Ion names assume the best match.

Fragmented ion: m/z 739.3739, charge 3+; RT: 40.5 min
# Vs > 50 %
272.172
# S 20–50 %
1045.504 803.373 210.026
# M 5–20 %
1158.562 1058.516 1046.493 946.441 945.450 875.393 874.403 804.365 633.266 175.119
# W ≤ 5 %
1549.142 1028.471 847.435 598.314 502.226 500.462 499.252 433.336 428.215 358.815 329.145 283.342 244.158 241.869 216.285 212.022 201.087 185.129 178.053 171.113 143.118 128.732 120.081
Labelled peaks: y2 at 272.172, b10 at 1045.504, y7 at 803.373, y9 at 945.450, y8 at 874.403, y1 at 175.119, y5 at 633.266, immonium F at 120.081, b2 at 171.113, b10-NH3 at 1028.471, b6 at 598.314, a2 at 143.118, int(AE) at 201.087, b5 at 499.252, y4 at 502.226, int(VAEQ) at 428.215, int(AEQ) at 329.145, int(AL) at 185.129
Top hit: AVAEQVFDNALIAAGLMDDPR [0.99]
Formula: C96H154N26O32S; Mass error: +2.5 ppm; Matched intensity: 67%; Bond coverage: 11 of 20; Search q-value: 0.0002; From protein: TNF receptor-associated protein 1, putative (ACA1_053660, L8H601); Species: Acanthamoeba castellanii; Order not shown by the fragments: A1-V2, A3-Q5, F7-A10, G15-L16

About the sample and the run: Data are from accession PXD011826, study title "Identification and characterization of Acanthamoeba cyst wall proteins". In terms of species, the sample is from Acanthamoeba castellanii str. Neff. The sample: strain: Neff; material: purified mature cyst walls. Proteins were proteolysed with trypsin.